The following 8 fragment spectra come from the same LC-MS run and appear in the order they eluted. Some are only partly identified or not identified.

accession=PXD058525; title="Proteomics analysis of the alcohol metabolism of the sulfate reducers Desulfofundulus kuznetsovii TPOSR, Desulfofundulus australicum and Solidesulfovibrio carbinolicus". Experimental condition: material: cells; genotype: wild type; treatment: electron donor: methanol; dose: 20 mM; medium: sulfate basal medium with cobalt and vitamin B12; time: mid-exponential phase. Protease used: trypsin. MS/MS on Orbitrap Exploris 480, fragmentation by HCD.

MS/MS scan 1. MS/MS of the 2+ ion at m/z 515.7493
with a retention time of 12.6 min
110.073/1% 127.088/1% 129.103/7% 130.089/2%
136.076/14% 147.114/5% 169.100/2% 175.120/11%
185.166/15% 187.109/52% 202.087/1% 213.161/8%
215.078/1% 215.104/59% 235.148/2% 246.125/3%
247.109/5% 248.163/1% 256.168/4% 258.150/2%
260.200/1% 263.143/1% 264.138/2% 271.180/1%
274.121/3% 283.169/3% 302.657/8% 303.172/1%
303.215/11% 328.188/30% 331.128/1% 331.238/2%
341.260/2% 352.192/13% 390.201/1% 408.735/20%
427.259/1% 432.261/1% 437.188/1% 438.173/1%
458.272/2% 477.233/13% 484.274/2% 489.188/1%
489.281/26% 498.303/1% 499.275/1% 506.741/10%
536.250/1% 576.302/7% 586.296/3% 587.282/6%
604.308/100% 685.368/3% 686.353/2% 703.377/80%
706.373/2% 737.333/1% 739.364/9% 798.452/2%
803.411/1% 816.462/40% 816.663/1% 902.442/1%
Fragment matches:
147.114 y1 +K
390.201 y3 +NE
477.233 y4 +S
576.302 y5 +V
739.364 y6 +Y
129.103 y1-H2O
130.089 y1-NH3
258.150 y2-H2O
274.121 b2-H2O
437.188 b3-H2O
438.173 b3-NH3
536.250 b4-H2O
737.333 b6-H2O
264.138 a2
506.741 precursor-H2O²⁺
136.076 imm. Y
Call: QYYVSNEK
Match confidence: 90%
Close rivals: none
Bonds covered: 5 of 7
Source protein: Zinc finger/thioredoxin putative domain-containing protein (C3Y92_10140, A0A4P6HLJ9)

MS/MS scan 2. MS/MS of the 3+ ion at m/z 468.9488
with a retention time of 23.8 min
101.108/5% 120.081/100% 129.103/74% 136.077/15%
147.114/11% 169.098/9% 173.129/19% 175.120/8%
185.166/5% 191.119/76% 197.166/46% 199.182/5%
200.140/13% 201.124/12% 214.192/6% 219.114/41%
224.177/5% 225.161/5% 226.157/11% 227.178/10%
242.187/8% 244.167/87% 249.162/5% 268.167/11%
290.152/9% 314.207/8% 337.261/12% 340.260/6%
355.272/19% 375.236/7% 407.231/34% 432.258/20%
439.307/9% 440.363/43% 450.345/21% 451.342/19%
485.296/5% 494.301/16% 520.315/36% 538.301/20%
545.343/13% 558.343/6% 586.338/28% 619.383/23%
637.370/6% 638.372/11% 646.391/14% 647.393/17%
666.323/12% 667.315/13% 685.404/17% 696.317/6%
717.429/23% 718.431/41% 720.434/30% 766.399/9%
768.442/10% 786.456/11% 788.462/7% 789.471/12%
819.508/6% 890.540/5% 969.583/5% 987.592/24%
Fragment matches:
147.114 y1 +K
244.167 y2 +P
407.231 y3 +Y
520.315 y4 +I
619.383 y5 +V
720.434 y6 +T
819.508 y7 +V
890.540 y8 +A
987.592 y9 +P
494.301 y9²⁺
558.343 y10²⁺ +K
219.114 b2 +AF
290.152 b3 +A
586.338 b6 +KPA
685.404 b7 +V
786.456 b8 +T
129.103 y1-H2O
226.157 y2-H2O
969.583 y9-H2O
485.296 y9-H2O²⁺
768.442 b8-H2O
191.119 a2
169.098 int PA
173.129 int VT-CO
200.140 int AK
201.124 int VT
268.167 int PAV
314.207 int TVI
101.108 imm. K
120.081 imm. F
136.077 imm. Y
Call: AFAKPAVTVIYPK
Match confidence: 99%
Close rivals: none
Bonds covered: 11 of 12
Source protein: [Fe-S]-binding protein (C3Y92_16350, A0A4P6HPM2)
Likely interfering peptide: FAATIGLSR (2+, m/z 468.27): y1 175.120, y3 375.236, y4 432.258, y5 545.343, y6 646.391, y7 717.429, y8 788.462

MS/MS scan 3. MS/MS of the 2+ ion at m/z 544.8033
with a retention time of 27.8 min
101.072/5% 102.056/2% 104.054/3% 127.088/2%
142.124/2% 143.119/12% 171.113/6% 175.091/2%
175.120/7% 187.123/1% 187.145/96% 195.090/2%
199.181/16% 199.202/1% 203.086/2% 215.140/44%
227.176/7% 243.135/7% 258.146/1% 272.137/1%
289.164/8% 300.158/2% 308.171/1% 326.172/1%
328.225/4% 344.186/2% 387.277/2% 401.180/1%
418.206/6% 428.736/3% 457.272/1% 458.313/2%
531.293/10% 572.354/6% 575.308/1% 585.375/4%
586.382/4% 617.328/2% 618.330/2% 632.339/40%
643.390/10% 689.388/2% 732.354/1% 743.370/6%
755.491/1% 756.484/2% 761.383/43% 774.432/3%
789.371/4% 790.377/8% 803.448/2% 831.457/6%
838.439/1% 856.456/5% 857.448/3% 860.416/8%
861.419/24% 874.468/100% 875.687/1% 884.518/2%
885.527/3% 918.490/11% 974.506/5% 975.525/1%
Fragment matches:
175.120 y1 +R
289.164 y2 +N
418.206 y3 +E
531.293 y4 +I
632.339 y5 +T
761.383 y6 +E
874.468 y7 +L
215.140 b2 +TI
328.225 b3 +L
457.272 b4 +E
272.137 y2-NH3
401.180 y3-NH3
743.370 y6-H2O
856.456 y7-H2O
857.448 y7-NH3
428.736 y7-H2O²⁺
187.145 a2
199.181 int IL-CO
227.176 int IL
243.135 int LE
326.172 int LET-H2O
344.186 int LET
102.056 imm. E
Call: TILETIENR
Match confidence: 99%
Close rivals: none
Bonds covered: 7 of 8
Source protein: Enoyl-[acyl-carrier-protein] reductase [NADH] (C3Y92_12170, A0A4P6HMS4)

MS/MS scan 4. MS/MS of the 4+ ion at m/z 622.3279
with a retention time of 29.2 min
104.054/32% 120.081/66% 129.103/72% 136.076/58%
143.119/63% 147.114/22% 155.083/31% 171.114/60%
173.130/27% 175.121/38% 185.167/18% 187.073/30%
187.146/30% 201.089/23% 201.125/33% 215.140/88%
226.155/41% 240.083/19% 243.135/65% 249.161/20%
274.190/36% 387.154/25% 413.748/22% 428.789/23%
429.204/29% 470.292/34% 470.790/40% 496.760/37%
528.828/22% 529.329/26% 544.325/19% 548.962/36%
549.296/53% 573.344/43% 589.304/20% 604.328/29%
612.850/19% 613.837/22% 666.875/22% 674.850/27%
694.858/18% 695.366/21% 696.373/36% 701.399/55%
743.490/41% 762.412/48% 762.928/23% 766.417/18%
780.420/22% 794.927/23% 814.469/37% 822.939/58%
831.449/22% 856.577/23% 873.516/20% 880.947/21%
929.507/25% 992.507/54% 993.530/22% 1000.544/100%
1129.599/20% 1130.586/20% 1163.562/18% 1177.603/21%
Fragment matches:
147.114 y1 +K
766.417 y7
992.507 y9 +PE
496.760 y9²⁺
1177.603 y11 +AN
589.304 y11²⁺
696.373 y13²⁺ +TI
822.939 y16²⁺ +PGV
548.962 y16³⁺
171.114 b2 +AV
129.103 y1-H2O
143.119 a2
120.081 imm. F
549.296 y16³⁺ M+1
Call: AVVIDDTGAPGVTIANPEAFKDASK
Match confidence: 90%
Close rivals: none
Bonds covered: 7 of 24
Source protein: Aldehyde ferredoxin oxidoreductase (C3Y92_00790, A0A4V0YQC8)

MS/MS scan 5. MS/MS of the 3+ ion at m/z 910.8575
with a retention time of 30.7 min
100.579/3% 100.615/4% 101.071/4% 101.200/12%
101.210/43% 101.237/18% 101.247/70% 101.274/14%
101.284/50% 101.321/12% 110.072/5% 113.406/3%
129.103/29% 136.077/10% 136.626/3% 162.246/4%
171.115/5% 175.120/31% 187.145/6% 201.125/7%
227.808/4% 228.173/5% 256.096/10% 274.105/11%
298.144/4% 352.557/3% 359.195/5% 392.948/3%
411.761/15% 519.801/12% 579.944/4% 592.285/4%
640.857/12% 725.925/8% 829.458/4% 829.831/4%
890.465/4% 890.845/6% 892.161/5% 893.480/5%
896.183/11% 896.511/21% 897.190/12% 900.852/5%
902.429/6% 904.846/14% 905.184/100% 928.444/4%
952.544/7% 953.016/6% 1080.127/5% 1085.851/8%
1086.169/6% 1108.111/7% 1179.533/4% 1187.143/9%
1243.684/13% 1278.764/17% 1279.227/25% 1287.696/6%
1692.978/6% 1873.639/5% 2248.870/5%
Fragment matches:
175.120 y1 +R
411.761 y6²⁺
519.801 y8²⁺ +SE
640.857 y10²⁺ +LE
952.544 y16²⁺
228.173 b2 +VK
725.925 b14²⁺
1692.978 b16 +LE
1108.111 y19-NH3²⁺
1187.143 y21-NH3²⁺
1243.684 y22-NH3²⁺
904.846 precursor-H2O³⁺
905.184 precursor-NH3³⁺
101.071 imm. Q
110.072 imm. H
Call: VKLSATARPVAVQELESELHQLRR
Match confidence: 60%
Close rivals: none

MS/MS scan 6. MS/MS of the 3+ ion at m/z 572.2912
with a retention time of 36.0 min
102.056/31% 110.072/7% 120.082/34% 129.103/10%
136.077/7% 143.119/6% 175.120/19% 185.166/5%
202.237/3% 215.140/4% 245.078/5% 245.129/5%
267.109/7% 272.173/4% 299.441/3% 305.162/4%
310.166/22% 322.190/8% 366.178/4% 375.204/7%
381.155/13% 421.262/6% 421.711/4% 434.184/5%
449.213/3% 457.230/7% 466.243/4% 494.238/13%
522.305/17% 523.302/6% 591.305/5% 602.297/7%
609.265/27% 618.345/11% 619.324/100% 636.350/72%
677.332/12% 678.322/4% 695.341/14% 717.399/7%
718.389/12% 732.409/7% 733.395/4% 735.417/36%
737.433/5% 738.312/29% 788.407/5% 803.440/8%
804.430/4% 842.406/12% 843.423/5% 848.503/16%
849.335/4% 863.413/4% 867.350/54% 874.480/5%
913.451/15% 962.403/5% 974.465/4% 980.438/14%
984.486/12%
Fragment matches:
175.120 y1 +R
322.190 y2 +F
421.262 y3 +V
522.305 y4 +T
636.350 y5 +N
735.417 y6 +V
848.503 y7 +L
381.155 b4
494.238 b5 +I
609.265 b6 +D
738.312 b7 +E
867.350 b8 +E
434.184 b8²⁺
980.438 b9 +L
305.162 y2-NH3
618.345 y5-H2O
619.324 y5-NH3
310.166 y5-NH3²⁺
717.399 y6-H2O
718.389 y6-NH3
602.297 y10-H2O²⁺
849.335 b8-H2O
466.243 a5
245.078 int DE
102.056 imm. E
110.072 imm. H
120.082 imm. F
Call: HGADIDEELVNTVFR
Match confidence: 99%
Close rivals: none
Bonds covered: 11 of 14
Source protein: Histidine kinase (C3Y92_01650, A0A4P6HG38)

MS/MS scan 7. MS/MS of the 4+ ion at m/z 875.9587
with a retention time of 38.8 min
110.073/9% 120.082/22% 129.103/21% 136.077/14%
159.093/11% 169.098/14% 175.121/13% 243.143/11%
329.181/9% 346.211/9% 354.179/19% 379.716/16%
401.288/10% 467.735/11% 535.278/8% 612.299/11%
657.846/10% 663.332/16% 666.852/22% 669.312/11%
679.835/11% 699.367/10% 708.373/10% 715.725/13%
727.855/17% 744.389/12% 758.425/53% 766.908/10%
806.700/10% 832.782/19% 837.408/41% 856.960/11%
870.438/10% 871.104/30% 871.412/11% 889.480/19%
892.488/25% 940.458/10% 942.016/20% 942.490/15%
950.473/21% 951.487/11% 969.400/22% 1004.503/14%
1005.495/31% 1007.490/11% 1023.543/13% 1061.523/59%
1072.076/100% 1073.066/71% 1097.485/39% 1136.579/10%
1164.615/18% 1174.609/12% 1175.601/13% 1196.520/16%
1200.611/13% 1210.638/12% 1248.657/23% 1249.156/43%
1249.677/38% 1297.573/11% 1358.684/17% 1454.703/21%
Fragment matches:
175.121 y1 +R
401.288 y3 +LI
856.960 y15²⁺
892.488 y16²⁺ +A
942.016 y17²⁺ +V
1023.543 y18²⁺ +Y
1072.076 y19²⁺ +P
1164.615 y21²⁺ +GQ
1248.657 y23²⁺ +PA
832.782 y23³⁺
612.299 b5
669.312 b6 +G
837.408 b8 +PA
467.735 b9²⁺ +P
1005.495 b10 +A
1358.684 b14
679.835 b14²⁺
951.487 b19²⁺
942.490 b19-H2O²⁺
354.179 int PAGQ
136.077 imm. Y
159.093 imm. W
1249.156 y23²⁺ M+1
Call: WRGPDGPAPAPAGQPYVAILGETDRDSLPDLIR
Match confidence: 90%
Close rivals: none
Bonds covered: 14 of 32
Source protein: Tetraacyldisaccharide 4'-kinase (C3Y92_19295, A0A4P6HPN8)

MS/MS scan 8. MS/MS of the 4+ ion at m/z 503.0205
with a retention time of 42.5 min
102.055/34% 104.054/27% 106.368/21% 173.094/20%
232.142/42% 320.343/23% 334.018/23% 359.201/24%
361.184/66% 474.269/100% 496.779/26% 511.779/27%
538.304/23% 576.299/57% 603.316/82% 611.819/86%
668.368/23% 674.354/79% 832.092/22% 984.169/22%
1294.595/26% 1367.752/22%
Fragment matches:
232.142 y2 +GR
361.184 y3 +E
474.269 y4 +I
603.316 y5 +E
674.354 y6 +A
576.299 b9²⁺
611.819 b10²⁺ +A
668.368 b11²⁺ +L
102.055 imm. E
104.054 imm. M
Call: AKLHWTPWMALAEIEGR
Match confidence: 90%
Close rivals: none
Bonds covered: 7 of 16
Source protein: Heat-shock protein Hsp20 (C3Y92_02840, A0A4P6HGG8)